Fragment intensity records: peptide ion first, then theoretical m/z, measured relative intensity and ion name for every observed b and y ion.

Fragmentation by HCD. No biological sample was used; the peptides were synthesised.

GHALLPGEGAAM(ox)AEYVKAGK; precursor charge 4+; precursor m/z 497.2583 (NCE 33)
• [147.113,23.2] "y1"
• [195.088,19.0] "b2"
• [204.134,13.0] "y2"
• [266.125,47.3] "b3"
• [275.171,21.2] "y3"
• [333.203,4.7] "y6++"
• [361.855,5.1] "y10+++"
• [379.209,73.5] "b4"
• [388.208,3.4] "b8++"
• [403.266,22.1] "y4"
• [452.238,3.8] "b10++"
• [492.293,100.0] "b5"
• [498.913,10.1] "y15+++"
• [502.335,16.8] "y5"
• [506.760,17.2] "y9++"
• [542.279,20.8] "y10++"
• [574.303,14.7] "y17+++"
• [577.797,4.2] "y11++"
• [606.308,21.2] "y12++"
• [646.367,20.4] "b7"
• [665.398,28.7] "y6"
• [699.340,9.9] "y14++"
• [747.867,4.7] "y15++"
• [794.441,17.6] "y7"
• [832.431,5.2] "b9"
• [865.478,25.5] "y8"
• [1083.550,4.0] "y10"

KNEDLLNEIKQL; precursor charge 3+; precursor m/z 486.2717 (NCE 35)
• [132.102,46.0] "y1"
• [251.173,1.4] "y4++"
• [260.160,27.3] "y2"
• [372.188,17.4] "b3"
• [372.716,1.1] "y6++"
• [388.255,55.9] "y3"
• [478.738,1.5] "b8++"
• [487.215,57.1] "b4"
• [501.340,21.5] "y4"
• [600.299,100.0] "b5"
• [607.835,0.8] "y10++"
• [630.382,7.0] "y5"
• [663.357,1.7] "b11++"
• [713.383,17.4] "b6"
• [744.425,13.9] "y6"
• [827.426,3.7] "b7"
• [857.509,0.7] "y7"
• [956.468,3.8] "b8"
• [1069.552,2.5] "b9"
• [1197.647,1.3] "b10"

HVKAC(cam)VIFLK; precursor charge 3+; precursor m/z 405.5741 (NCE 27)
• [147.113,100.0] "y1"
• [218.637,5.5] "b4++"
• [237.135,17.8] "b2"
• [260.197,23.2] "y2"
• [298.652,4.7] "b5++"
• [348.187,32.0] "b6++"
• [404.729,51.3] "b7++"
• [407.265,23.2] "y3"
• [478.263,36.3] "b8++"
• [489.794,11.6] "y8++"
• [520.349,30.5] "y4"
• [534.805,15.7] "b9++"
• [539.328,18.7] "y9++"
• [619.418,12.6] "y5"
• [695.366,15.4] "b6"
• [808.450,16.9] "b7"
• [850.486,11.3] "y7"
• [955.518,22.8] "b8"

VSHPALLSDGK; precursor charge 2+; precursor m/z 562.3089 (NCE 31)
• [147.113,3.5] "y1"
• [187.108,2.6] "b2"
• [204.134,19.4] "y2"
• [319.161,4.2] "y3"
• [324.167,28.0] "b3"
• [400.729,6.4] "y8++"
• [406.193,8.8] "y4"
• [469.259,29.5] "y9++"
• [492.257,3.1] "b5"
• [512.775,9.4] "y10++"
• [519.277,7.2] "y5"
• [605.341,4.1] "b6"
• [632.361,5.6] "y6"
• [703.398,7.4] "y7"
• [718.425,2.5] "b7"
• [800.451,100.0] "y8"
• [920.484,6.0] "b9"
• [937.510,1.9] "y9"
• [977.505,2.2] "b10"

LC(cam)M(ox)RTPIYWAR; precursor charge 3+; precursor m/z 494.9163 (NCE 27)
• [175.119,6.3] "y1"
• [216.621,1.0] "y3++"
• [246.156,8.2] "y2"
• [274.122,12.8] "b2"
• [289.133,2.3] "b4++"
• [298.153,8.7] "y4++"
• [339.657,18.3] "b5++"
• [388.183,22.9] "b6++"
• [403.221,8.0] "y6++"
• [432.235,34.4] "y3"
• [444.725,11.7] "b7++"
• [453.745,0.5] "y7++"
• [526.257,2.5] "b8++"
• [531.796,7.5] "y8++"
• [577.258,1.7] "b4"
• [595.299,93.6] "y4"
• [605.313,76.2] "y9++"
• [619.296,0.4] "b9++"
• [654.815,0.5] "b10++"
• [678.306,13.1] "b5"
• [685.329,100.0] "y10++"
• [708.383,10.3] "y5"
• [775.359,2.8] "b6"
• [805.436,18.2] "y6"
• [888.443,7.8] "b7"
• [906.483,1.4] "y7"
• [1051.506,2.3] "b8"

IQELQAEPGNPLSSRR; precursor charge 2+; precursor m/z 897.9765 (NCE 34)
• [175.119,43.4] "y1"
• [242.150,64.6] "b2"
• [371.193,100.0] "b3"
• [484.277,18.2] "b4"
• [492.273,73.0] "y9++"
• [505.284,5.2] "y4"
• [592.313,9.0] "y11++"
• [612.335,10.7] "b5"
• [656.342,8.2] "y12++"
• [683.372,12.0] "b6"
• [712.884,47.0] "y13++"
• [715.421,13.3] "y6"
• [777.405,19.2] "y14++"
• [812.415,17.7] "b7"
• [841.434,18.2] "y15++"
• [983.538,64.3] "y9"
• [1112.581,4.7] "y10"
• [1183.618,16.4] "y11"
• [1311.676,7.6] "y12"
• [1424.760,4.2] "y13"
• [1620.834,10.9] "b15"

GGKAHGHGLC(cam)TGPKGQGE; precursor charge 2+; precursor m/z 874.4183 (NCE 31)
• [243.145,6.8] "b3"
• [314.182,27.7] "b4"
• [333.140,4.1] "y3"
• [451.241,60.4] "b5"
• [508.263,27.4] "b6"
• [518.257,14.7] "y5"
• [567.267,12.7] "b12++"
• [615.310,35.4] "y6"
• [615.793,11.7] "b13++"
• [645.322,45.8] "b7"
• [672.331,34.2] "y7"
• [679.841,73.0] "b14++"
• [702.343,9.8] "b8"
• [708.352,46.0] "b15++"
• [717.831,42.7] "y14++"
• [753.349,31.3] "y15++"
• [772.381,100.0] "b16++"
• [773.379,25.2] "y8"
• [800.892,33.5] "b17++"
• [815.427,39.4] "b9"
• [817.397,13.7] "y16++"
• [845.908,7.1] "y17++"
• [933.409,21.5] "y9"
• [975.458,20.3] "b10"
• [1046.494,10.1] "y10"
• [1076.505,26.3] "b11"
• [1103.515,40.2] "y11"
• [1133.527,48.9] "b12"
• [1240.574,28.0] "y12"
• [1297.595,56.1] "y13"
• [1358.675,13.0] "b14"
• [1434.654,23.3] "y14"

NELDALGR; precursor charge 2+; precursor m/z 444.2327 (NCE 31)
• [175.119,19.1] "y1"
• [232.140,19.9] "y2"
• [244.093,47.8] "b2"
• [345.224,21.5] "y3"
• [357.177,13.5] "b3"
• [416.262,67.0] "y4"
• [531.289,100.0] "y5"
• [644.373,95.5] "y6"
• [773.415,7.1] "y7"

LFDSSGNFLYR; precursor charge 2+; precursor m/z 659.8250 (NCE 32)
• [175.119,52.0] "y1"
• [261.160,33.5] "b2"
• [338.182,16.2] "y2"
• [376.187,14.6] "b3"
• [451.266,12.2] "y3"
• [712.378,16.9] "y5"
• [769.399,37.5] "y6"
• [856.431,37.7] "y7"
• [943.463,53.8] "y8"
• [1058.490,100.0] "y9"
• [1205.559,16.1] "y10"

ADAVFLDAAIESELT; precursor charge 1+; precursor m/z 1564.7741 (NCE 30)
• [258.108,48.7] "b3"
• [357.177,32.3] "b4"
• [504.245,32.8] "b5"
• [617.329,50.0] "b6"
• [732.356,43.6] "b7"
• [803.393,79.6] "b8"
• [874.430,100.0] "b9"
• [987.515,22.6] "b10"

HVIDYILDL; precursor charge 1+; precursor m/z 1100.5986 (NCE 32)
• [237.135,100.0] "b2"
• [350.219,44.5] "b3"
• [465.246,60.4] "b4"
• [628.309,93.8] "b5"
• [741.393,70.5] "b6"
• [854.477,26.5] "b7"
• [969.504,26.1] "b8"

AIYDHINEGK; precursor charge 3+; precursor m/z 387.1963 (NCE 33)
• [147.113,70.8] "y1"
• [185.128,22.7] "b2"
• [204.134,100.0] "y2"
• [333.177,22.8] "y3"
• [349.185,93.9] "y6++"
• [406.698,40.5] "y7++"
• [447.220,87.6] "y4"
• [488.230,36.3] "y8++"
• [560.304,90.3] "y5"
• [697.363,43.5] "y6"
• [812.390,31.5] "y7"
• [975.453,9.6] "y8"

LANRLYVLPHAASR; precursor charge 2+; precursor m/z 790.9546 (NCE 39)
• [175.119,79.0] "y1"
• [185.128,21.5] "b2"
• [262.151,9.3] "y2"
• [333.188,13.8] "y3"
• [404.225,21.1] "y4"
• [415.748,7.4] "b7++"
• [455.272,33.3] "b4"
• [541.284,6.3] "y5"
• [568.357,7.6] "b5"
• [589.346,29.2] "b10++"
• [624.864,13.8] "b11++"
• [638.337,98.4] "y6"
• [641.873,10.6] "y11++"
• [660.383,9.3] "b12++"
• [731.420,28.0] "b6"
• [734.413,12.3] "y13++"
• [751.421,46.9] "y7"
• [830.488,64.5] "b7"
• [850.489,45.3] "y8"
• [943.572,100.0] "b8"
• [1013.553,75.8] "y9"
• [1126.637,58.9] "y10"
• [1177.684,9.1] "b10"